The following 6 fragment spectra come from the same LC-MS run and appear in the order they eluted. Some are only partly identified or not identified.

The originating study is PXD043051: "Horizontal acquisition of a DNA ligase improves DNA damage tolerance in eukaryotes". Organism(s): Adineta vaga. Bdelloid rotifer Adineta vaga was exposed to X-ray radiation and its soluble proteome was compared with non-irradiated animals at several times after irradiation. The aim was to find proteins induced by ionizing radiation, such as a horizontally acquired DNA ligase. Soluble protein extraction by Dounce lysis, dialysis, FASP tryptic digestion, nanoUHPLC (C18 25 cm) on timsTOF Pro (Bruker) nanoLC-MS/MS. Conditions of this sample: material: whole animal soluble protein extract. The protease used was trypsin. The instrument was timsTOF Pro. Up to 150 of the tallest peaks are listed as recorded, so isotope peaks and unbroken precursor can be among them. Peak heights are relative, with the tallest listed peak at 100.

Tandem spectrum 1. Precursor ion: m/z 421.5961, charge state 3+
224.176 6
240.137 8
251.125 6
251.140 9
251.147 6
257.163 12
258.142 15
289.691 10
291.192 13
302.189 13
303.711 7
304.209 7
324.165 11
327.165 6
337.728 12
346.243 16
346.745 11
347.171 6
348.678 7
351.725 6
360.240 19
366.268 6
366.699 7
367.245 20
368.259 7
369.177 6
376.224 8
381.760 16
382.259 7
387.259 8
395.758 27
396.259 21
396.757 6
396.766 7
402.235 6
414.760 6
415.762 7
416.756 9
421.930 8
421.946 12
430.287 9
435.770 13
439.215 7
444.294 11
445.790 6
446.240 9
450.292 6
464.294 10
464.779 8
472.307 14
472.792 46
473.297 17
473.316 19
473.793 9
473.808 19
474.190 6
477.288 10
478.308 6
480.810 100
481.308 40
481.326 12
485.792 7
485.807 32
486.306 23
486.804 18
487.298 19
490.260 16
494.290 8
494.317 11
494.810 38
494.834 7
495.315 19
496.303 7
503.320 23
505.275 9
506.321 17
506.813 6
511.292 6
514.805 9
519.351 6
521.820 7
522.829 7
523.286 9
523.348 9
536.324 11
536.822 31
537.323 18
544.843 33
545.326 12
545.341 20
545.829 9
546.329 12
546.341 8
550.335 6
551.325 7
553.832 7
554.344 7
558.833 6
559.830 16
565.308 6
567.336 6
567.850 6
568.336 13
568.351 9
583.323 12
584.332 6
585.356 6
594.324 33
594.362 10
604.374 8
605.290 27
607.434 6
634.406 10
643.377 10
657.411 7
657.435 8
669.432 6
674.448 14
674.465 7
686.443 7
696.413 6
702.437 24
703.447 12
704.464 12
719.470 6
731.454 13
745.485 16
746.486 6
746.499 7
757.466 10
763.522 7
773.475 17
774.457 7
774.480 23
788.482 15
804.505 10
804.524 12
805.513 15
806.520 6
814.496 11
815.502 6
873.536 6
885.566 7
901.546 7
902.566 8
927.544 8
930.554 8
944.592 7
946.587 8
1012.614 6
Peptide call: unassigned
Measured neutral mass: 1261.766 Da

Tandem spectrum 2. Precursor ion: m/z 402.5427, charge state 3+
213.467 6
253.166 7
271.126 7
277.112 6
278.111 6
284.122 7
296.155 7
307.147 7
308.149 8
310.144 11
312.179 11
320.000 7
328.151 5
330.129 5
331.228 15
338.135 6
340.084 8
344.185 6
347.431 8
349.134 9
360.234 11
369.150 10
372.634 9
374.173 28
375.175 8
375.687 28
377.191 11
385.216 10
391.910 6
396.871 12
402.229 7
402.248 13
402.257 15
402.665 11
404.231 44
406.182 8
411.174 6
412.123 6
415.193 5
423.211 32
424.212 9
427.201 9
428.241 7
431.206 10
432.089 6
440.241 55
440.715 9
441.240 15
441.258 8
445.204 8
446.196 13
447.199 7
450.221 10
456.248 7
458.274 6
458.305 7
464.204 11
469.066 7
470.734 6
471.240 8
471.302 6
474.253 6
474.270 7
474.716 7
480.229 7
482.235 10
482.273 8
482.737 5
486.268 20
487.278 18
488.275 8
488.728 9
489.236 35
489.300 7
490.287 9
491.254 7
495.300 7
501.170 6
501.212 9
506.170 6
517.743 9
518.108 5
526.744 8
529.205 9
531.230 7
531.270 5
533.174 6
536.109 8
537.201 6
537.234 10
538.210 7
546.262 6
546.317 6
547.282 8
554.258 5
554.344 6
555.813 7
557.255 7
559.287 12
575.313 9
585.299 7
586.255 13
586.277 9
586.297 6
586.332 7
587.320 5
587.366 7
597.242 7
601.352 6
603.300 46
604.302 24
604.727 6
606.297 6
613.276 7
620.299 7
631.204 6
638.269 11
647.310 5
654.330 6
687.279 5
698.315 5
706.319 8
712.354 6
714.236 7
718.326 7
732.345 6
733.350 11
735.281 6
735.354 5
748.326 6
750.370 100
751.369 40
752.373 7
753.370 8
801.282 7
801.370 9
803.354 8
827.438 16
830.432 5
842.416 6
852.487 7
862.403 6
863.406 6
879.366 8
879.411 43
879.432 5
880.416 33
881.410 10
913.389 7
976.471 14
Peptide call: not identified
Measured neutral mass: 1204.606 Da

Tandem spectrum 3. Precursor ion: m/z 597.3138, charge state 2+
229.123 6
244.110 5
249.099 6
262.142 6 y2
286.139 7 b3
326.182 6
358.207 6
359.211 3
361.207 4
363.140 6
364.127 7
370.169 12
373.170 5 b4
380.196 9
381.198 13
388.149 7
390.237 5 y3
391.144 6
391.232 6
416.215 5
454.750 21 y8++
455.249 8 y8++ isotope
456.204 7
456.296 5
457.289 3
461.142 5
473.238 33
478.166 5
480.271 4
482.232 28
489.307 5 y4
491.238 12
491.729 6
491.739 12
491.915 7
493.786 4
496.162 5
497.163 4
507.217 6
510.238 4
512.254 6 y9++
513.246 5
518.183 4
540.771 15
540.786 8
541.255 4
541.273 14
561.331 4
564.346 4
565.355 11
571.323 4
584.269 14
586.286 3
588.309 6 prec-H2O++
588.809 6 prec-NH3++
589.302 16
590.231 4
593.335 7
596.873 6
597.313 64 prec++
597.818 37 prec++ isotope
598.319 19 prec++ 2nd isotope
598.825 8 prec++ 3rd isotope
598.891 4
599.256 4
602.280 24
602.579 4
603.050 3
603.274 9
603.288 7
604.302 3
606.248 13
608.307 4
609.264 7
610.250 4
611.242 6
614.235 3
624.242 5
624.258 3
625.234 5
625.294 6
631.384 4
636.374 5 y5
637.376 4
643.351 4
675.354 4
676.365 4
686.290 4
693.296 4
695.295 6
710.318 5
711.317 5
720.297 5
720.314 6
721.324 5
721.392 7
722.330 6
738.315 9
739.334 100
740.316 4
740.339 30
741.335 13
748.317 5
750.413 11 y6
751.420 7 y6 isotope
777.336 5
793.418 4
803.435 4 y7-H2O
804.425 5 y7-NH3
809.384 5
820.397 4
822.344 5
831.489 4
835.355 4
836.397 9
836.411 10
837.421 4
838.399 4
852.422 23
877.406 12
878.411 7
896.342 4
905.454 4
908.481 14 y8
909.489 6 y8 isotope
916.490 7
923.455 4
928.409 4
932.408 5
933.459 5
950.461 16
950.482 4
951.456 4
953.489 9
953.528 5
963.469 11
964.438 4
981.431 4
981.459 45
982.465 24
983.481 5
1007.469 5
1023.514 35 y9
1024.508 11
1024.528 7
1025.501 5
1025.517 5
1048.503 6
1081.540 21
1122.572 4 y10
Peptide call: AVDSANFVKDK - very likely, 90%
Monoisotopic mass: 1192.6088 Da
Precursor mass error: +3.6 ppm
Matched intensity: 22%
Backbone bonds with an ion: 9 of 10
Measured neutral mass: 1192.613 Da

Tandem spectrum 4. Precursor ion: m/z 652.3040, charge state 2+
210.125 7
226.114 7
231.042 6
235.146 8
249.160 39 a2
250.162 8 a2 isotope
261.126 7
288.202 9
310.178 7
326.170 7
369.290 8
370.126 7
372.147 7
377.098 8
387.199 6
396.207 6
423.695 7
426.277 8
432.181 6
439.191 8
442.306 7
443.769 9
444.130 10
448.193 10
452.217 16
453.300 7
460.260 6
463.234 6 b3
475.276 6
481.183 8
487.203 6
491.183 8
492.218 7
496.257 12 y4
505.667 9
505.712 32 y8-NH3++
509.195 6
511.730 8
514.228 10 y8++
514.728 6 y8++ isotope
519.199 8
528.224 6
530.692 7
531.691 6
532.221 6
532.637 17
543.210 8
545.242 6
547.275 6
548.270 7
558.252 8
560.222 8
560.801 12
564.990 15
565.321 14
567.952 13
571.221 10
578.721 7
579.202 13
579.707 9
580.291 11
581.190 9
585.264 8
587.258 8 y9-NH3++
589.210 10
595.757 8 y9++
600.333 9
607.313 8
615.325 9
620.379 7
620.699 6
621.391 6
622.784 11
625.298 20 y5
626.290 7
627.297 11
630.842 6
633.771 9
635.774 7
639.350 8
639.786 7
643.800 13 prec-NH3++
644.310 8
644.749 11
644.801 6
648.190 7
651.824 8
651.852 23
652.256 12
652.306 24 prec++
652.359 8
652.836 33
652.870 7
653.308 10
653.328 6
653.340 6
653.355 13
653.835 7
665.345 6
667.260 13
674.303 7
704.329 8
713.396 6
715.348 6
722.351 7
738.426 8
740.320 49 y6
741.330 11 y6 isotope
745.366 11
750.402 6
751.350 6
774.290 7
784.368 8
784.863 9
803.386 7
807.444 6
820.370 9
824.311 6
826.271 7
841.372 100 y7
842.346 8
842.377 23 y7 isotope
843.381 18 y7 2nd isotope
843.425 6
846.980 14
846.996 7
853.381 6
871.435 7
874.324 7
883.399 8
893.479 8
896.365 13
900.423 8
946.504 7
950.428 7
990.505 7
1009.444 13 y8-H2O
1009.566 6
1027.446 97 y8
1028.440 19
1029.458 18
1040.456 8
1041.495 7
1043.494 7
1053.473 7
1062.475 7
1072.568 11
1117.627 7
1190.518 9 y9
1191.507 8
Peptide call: LYWTDETYGR - very likely, 95%
Monoisotopic mass: 1302.5881 Da
Precursor mass error: +4.1 ppm
Matched intensity: 31%
Backbone bonds with an ion: 6 of 9
Measured neutral mass: 1302.593 Da

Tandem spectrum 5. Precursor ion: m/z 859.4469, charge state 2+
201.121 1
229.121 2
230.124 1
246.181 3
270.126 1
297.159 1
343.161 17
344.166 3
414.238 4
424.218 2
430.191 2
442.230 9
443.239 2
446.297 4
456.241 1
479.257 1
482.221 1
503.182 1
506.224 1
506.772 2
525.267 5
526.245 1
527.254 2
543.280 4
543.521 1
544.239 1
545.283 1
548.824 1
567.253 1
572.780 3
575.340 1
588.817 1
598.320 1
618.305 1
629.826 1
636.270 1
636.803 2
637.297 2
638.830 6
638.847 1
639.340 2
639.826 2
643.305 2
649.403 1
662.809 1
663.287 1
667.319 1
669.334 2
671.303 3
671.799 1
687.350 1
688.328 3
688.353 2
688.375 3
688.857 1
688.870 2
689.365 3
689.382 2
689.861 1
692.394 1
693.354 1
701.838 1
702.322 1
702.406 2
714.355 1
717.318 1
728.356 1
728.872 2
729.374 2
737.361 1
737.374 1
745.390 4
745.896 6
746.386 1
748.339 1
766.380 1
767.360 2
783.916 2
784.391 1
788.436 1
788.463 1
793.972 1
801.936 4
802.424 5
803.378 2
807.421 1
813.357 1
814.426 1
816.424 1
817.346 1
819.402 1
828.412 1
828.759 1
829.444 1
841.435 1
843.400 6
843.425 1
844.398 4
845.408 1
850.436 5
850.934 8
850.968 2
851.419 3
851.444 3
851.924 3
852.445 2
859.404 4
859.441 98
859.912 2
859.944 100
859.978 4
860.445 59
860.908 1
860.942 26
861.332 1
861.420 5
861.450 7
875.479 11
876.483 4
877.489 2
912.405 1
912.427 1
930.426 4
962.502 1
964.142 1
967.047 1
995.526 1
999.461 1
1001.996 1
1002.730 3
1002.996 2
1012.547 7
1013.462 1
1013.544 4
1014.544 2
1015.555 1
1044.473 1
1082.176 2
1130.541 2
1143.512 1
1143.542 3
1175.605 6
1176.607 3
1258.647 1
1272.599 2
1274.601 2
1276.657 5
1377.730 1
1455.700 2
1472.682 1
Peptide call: none found
Measured neutral mass: 1716.879 Da

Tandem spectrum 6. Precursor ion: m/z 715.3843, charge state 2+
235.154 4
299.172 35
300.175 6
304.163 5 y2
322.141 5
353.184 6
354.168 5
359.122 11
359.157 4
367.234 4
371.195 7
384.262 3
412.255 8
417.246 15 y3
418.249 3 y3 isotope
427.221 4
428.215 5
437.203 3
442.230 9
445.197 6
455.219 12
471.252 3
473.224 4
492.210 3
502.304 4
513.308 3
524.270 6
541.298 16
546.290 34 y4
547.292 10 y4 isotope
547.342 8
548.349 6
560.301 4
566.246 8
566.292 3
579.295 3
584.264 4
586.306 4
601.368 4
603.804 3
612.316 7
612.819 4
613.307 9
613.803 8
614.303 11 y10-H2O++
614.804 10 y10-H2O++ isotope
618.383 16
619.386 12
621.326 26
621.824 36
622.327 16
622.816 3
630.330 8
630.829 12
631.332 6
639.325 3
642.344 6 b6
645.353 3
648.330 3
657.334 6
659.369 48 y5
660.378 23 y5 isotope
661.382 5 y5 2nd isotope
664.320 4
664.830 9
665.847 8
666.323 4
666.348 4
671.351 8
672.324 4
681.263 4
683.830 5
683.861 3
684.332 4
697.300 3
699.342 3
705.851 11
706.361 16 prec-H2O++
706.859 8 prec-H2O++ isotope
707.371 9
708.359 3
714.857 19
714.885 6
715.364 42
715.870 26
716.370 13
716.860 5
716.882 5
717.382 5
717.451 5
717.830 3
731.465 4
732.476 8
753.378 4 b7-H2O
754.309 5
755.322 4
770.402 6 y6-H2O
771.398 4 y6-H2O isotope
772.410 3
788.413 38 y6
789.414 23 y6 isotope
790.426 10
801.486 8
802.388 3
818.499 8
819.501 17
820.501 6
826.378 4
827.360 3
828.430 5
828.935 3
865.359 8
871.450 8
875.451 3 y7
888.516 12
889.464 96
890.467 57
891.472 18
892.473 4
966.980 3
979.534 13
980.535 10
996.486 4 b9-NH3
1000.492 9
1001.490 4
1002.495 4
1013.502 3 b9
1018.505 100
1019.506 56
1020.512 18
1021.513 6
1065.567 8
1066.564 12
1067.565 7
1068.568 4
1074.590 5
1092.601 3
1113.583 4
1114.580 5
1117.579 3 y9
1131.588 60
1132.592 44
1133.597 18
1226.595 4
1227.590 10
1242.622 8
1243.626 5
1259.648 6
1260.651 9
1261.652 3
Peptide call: LAQLESELELER - likely, 80%
Measured neutral mass: 1428.754 Da
Likely also present: TTC(+57.02)SC(+57.02)SLASLLSK, 2+, precursor 714.35. Ions: 547.34 y5 | 618.38 y6 | 731.47 y7 | 818.50 y8 | 1065.57 y10